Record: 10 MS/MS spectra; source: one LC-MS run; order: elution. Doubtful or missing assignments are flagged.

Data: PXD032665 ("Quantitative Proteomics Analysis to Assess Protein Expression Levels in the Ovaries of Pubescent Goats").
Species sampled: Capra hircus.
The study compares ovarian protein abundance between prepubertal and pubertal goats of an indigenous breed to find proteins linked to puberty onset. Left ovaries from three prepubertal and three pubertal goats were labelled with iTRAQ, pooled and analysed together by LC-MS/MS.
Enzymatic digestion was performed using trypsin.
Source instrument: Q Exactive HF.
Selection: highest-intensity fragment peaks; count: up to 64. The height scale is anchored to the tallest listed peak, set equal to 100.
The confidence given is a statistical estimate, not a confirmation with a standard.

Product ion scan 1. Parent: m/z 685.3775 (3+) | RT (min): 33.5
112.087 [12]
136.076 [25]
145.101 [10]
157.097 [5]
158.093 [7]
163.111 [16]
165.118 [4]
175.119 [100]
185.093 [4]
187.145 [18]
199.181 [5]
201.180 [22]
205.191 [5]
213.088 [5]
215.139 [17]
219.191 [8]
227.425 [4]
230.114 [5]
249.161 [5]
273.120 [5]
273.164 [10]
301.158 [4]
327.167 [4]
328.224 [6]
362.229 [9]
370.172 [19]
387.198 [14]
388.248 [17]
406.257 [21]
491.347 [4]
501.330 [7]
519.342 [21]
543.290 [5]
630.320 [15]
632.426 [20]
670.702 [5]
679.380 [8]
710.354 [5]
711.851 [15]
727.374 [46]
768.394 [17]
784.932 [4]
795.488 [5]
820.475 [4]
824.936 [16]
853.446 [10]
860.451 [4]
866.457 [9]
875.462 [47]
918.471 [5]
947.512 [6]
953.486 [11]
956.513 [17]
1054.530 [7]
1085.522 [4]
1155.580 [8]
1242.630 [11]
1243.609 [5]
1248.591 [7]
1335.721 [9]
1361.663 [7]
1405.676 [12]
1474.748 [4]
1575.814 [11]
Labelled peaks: 175.119 y1 | 727.374 y7 | 136.076 Y immonium | 406.257 b1 | 519.342 b2 | 632.426 b3 | 370.172 y3-NH3 | 768.394 y14 2+ | 824.936 y15 2+ | 630.320 y6 | 711.851 y13 2+ | 387.198 y3 | 1405.676 y13-NH3 | 112.087 R-NH3 immonium | 679.380 parent-H2O 3+ | 1155.580 y11-NH3 | 158.093 y1-NH3 | 501.330 b2-H2O | 1054.530 y10-NH3 | 795.488 b4 | 543.290 y5 | 273.120 y2-NH3 | 710.354 y7-NH3 | 213.088 internal-PD | 157.097 internal-GV | 784.932 b12 2+ | 185.093 internal-PS | 491.347 a2
Assignment: (+304.21)-TIIYSTSSR(+14.02)PSGVPDR (likely)

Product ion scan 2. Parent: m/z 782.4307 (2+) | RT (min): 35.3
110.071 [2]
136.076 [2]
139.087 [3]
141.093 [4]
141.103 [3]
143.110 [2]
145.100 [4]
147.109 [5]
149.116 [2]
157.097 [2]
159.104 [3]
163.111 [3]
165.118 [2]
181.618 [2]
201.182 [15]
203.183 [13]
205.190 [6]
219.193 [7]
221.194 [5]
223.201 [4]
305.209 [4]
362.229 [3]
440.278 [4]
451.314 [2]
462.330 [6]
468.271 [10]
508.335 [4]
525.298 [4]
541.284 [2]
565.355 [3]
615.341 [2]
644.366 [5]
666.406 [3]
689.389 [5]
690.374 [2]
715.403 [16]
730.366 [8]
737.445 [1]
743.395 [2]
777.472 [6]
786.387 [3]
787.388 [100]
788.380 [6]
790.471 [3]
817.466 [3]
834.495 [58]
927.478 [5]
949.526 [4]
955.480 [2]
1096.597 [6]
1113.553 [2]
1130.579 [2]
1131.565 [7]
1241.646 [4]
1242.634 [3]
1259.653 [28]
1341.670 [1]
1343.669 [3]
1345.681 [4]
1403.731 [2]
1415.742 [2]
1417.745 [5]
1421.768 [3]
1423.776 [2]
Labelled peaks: none
Assignment: not identified

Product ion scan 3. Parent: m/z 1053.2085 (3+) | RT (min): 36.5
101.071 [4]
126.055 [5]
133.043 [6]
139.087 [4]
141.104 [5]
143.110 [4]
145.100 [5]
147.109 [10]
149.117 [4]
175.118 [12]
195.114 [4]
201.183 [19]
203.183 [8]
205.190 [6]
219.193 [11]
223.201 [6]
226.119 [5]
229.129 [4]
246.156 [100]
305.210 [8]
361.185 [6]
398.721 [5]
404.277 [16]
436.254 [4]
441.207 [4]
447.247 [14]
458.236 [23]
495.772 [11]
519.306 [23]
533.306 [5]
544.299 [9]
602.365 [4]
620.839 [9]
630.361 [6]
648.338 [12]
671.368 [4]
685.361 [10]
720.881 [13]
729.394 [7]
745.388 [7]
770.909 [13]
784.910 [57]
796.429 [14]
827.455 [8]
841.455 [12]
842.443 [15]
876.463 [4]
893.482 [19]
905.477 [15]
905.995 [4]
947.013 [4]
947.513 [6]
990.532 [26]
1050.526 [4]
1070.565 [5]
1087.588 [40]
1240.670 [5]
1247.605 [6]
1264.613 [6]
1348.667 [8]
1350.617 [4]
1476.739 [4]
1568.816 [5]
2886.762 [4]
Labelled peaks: 246.156 y2 | 784.910 b8 2+ | 1087.588 y10 | 990.532 y9 | 458.236 y4 | 519.306 b2 | 893.482 y8 | 404.277 b1 | 905.477 b10 2+ | 447.247 y8 2+ | 796.429 y7 | 720.881 b7 2+ | 841.455 b9 2+ | 648.338 internal-PPQIPN(+0.98) | 175.118 y1 | 495.772 y9 2+ | 685.361 b6 2+ | 544.299 y10 2+ | 620.839 b5 2+ | 1348.667 y12 | 305.210 cleaved tag | 630.361 internal-PPPPQI | 947.513 b11-H2O 2+ iso1 | 361.185 y3 | 1247.605 y11 | 133.043 C(cam) immonium | 533.306 internal-PPPQI | 1070.565 y10-NH3 | 398.721 y7 2+ | 1240.670 b5 | 226.119 internal-PQ | 1568.816 b8 | 195.114 internal-PP | 101.071 Q immonium | 947.013 b11-H2O 2+ | 441.207 y4-NH3 | 436.254 internal-PPQI | 229.129 y2-NH3 | 876.463 y8-NH3 | 1476.739 y13
Assignment: (+304.21)-VDC(+57.02)K(+304.21)EEAQIQTC(+57.02)PPPPQIPN(+0.98)AR (confident)

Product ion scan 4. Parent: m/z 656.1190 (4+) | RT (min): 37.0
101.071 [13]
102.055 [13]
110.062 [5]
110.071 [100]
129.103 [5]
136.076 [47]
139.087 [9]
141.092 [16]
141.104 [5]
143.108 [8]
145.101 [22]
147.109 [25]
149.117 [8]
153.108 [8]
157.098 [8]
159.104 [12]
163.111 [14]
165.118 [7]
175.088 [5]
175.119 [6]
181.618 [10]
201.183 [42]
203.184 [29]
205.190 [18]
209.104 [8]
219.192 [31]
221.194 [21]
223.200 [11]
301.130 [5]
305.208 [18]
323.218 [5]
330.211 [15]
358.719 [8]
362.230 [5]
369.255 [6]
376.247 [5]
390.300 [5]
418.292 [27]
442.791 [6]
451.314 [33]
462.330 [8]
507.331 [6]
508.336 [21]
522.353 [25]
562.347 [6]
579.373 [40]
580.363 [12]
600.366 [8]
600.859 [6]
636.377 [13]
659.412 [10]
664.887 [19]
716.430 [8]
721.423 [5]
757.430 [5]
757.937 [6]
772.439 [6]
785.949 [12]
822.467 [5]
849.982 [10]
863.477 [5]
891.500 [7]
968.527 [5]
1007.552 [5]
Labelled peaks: 110.071 H immonium | 136.076 Y immonium | 451.314 y1 | 418.292 b1 | 522.353 y2 | 664.887 b5 2+ | 330.211 y3 2+ | 102.055 E immonium | 101.071 Q immonium | 785.949 b7 2+ | 849.982 b8 2+ | 659.412 y3 | 600.366 b4 2+ | 891.500 b9-H2O 2+ | 507.331 b3 2+ | 822.467 y4 | 390.300 a1 | 721.423 b6 2+
Assignment: (+304.21)-LYK(+304.21)E(+57.02)ELEQTYHAK(+304.21) (likely) / (+304.21)-LYK(+304.21)EE(+57.02)LEQTYHAK(+304.21) (unlikely)

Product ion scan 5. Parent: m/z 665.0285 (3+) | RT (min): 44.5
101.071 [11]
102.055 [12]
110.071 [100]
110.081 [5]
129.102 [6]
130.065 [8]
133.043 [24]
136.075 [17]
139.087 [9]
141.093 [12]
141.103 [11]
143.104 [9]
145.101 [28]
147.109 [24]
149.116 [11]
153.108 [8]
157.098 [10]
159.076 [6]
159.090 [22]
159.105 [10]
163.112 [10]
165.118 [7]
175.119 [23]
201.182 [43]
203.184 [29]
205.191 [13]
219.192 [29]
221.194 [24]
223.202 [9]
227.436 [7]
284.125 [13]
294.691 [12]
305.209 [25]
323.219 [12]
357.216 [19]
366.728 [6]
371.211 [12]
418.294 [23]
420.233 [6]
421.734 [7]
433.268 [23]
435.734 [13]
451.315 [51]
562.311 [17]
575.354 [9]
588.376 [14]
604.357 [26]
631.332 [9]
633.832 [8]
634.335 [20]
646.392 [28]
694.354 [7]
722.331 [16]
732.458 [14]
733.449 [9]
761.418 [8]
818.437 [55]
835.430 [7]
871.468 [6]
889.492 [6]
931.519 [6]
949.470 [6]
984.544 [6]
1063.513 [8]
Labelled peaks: 110.071 H immonium | 451.315 y1 | 604.357 b3 | 305.209 cleaved tag | 133.043 C(cam) immonium | 418.294 b1 | 159.090 W immonium | 588.376 y2 | 294.691 y2 2+ | 889.492 b6
Assignment: (+304.21)-IADLGN(+0.98)AC(+57.02)WVHK(+304.21) (possible)

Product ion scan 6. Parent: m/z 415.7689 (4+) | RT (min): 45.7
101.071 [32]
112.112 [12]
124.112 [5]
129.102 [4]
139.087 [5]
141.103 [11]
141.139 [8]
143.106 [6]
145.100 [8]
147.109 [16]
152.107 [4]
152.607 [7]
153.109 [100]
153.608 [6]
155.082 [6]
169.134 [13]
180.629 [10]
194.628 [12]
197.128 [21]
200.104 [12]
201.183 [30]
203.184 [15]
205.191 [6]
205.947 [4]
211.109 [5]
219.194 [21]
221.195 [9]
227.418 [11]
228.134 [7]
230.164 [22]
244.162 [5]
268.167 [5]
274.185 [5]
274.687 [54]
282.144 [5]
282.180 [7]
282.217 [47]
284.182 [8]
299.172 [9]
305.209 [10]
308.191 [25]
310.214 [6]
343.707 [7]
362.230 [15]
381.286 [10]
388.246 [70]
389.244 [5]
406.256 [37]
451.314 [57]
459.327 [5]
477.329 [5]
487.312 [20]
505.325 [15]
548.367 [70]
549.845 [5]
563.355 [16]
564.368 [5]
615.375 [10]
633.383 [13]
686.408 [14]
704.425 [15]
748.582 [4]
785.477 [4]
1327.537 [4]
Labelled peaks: none
Assignment: no confident match

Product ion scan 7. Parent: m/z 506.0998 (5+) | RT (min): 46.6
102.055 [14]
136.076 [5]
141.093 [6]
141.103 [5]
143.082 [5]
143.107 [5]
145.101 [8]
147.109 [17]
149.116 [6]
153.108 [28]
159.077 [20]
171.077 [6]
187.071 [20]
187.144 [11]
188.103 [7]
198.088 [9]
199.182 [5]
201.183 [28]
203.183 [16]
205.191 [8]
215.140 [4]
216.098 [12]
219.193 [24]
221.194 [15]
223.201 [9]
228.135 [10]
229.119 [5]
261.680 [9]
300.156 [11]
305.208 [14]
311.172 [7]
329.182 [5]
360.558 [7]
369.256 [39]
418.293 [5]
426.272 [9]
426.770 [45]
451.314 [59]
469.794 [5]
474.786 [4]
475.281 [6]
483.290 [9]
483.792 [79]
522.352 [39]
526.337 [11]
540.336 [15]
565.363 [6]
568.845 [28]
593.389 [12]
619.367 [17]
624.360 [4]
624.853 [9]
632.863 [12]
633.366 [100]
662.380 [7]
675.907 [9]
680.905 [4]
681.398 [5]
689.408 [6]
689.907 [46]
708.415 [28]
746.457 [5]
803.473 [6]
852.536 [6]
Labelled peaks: 633.366 b6 2+ | 483.792 b3 2+ | 451.314 y1 | 689.907 b7 2+ | 426.770 b2 2+ | 369.256 b1 2+ | 522.352 y2 | 568.845 b5 2+ | 187.071 internal-GE | 159.077 internal-GE-CO | 540.336 b4 2+ | 102.055 E immonium | 216.098 internal-NT | 593.389 y3 | 300.156 internal-LGE | 228.135 internal-NL | 198.088 internal-NT-H2O | 624.853 b6-NH3 2+ | 261.680 y2 2+ | 188.103 internal-NT-CO | 311.172 internal-INT-H2O | 803.473 b9 2+ | 852.536 b2 | 475.281 b3-NH3 2+ | 746.457 b8 2+ | 329.182 internal-INT | 681.398 b7-NH3 2+ | 143.082 internal-AA | 680.905 b7-H2O 2+ | 474.786 b3-H2O 2+ | 624.360 b6-H2O 2+
Assignment: (+304.21)-K(+304.21)N(+0.98)NLGELINTLNAAK(+304.21) (probable)

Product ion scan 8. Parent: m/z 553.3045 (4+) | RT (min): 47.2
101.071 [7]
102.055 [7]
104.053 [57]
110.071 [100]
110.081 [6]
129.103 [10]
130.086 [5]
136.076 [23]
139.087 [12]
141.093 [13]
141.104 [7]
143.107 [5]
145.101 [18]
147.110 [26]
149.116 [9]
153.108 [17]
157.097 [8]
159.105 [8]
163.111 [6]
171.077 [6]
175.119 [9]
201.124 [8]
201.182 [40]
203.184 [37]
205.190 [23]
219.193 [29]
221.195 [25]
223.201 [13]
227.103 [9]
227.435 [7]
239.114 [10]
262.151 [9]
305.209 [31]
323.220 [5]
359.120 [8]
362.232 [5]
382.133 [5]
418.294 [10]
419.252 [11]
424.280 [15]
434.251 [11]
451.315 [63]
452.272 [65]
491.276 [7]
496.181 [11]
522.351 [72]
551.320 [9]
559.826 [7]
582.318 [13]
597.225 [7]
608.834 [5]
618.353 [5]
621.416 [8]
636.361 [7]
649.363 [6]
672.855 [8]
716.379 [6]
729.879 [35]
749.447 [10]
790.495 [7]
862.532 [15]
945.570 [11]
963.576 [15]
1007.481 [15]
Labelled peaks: 110.071 H immonium | 522.351 y2 | 452.272 b1 | 451.315 y1 | 104.053 M immonium | 729.879 b10 2+ | 305.209 cleaved tag | 424.280 a1 | 963.576 b6 | 862.532 b5 | 945.570 b6-H2O | 239.114 internal-TH | 749.447 b4 | 201.124 internal-SL | 672.855 b9 2+ | 621.416 y3 | 359.120 internal-N(+0.98)EN | 636.361 b3 | 102.055 E immonium | 649.363 internal-PSLLTH | 618.353 b3-H2O | 382.133 internal-HN(+0.98)E
Assignment: (+304.21)-FPSLLTHN(+0.98)ENMVAK(+304.21) (likely) / (+304.21)-FPSLLTHNEN(+0.98)MVAK(+304.21) (unlikely)

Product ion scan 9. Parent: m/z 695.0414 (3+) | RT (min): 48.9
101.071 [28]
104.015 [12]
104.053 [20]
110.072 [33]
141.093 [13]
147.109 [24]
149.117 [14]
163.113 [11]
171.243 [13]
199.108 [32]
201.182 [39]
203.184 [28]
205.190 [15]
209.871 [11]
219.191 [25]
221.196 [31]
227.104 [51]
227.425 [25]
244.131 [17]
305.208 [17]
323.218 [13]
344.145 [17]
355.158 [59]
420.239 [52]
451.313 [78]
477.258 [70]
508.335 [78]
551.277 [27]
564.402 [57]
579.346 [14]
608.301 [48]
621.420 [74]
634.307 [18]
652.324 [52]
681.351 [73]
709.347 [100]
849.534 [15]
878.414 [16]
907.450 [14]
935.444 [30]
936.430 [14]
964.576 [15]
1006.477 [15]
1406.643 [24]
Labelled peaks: 451.313 y1 | 355.158 internal-PEQ | 564.402 y2 | 420.239 b1 | 652.324 b3 | 101.071 Q immonium | 551.277 b2 | 1406.643 b9 | 104.053 M immonium | 634.307 b3-H2O | 878.414 b5 | 849.534 y4 | 1006.477 b6 | 964.576 y5
Assignment: (+304.21)-DMTPEQLDD(+57.02)ILK(+304.21) (likely)

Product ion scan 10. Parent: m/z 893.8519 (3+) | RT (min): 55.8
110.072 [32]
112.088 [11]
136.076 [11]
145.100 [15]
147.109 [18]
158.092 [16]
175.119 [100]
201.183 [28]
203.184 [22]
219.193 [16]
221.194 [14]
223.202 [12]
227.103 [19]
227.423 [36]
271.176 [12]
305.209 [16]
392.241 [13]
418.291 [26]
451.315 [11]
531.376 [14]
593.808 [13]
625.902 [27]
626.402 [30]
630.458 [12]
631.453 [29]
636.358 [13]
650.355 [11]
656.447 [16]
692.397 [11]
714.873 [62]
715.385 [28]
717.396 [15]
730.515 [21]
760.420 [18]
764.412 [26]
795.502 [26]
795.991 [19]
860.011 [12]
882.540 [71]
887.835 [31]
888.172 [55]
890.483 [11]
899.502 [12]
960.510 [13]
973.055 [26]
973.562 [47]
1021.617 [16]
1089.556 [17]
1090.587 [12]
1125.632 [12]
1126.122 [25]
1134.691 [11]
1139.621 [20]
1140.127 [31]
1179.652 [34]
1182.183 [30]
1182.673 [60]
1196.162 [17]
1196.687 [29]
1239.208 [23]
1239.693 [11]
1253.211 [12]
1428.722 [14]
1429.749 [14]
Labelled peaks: 175.119 y1 | 882.540 y8 | 714.873 b9 2+ | 888.172 parent-NH3 3+ iso1 | 973.562 y17 2+ iso1 | 1140.127 b17 2+ iso1 | 887.835 parent-NH3 3+ | 626.402 y11 2+ iso1 | 625.902 y11 2+ | 764.412 b10 2+ | 795.502 y14 2+ | 973.055 y17 2+ | 1139.621 b17 2+ | 227.103 internal-PE | 1089.556 b6 | 1196.162 b18 2+ | 656.447 y6 | 1021.617 y9-NH3 | 158.092 y1-NH3 | 717.396 b3-NH3 | 1428.722 b9 | 593.808 b7 2+ | 392.241 b1 | 960.510 b5 | 271.176 y2-NH3 | 860.011 y15 2+ | 890.483 b12-NH3 2+ | 650.355 b8 2+ | 1134.691 y10-NH3 | 112.088 R-NH3 immonium
Assignment: (+304.21)-SWRPEEPIEVIRPEIAALIR via the M+1 peak (confident)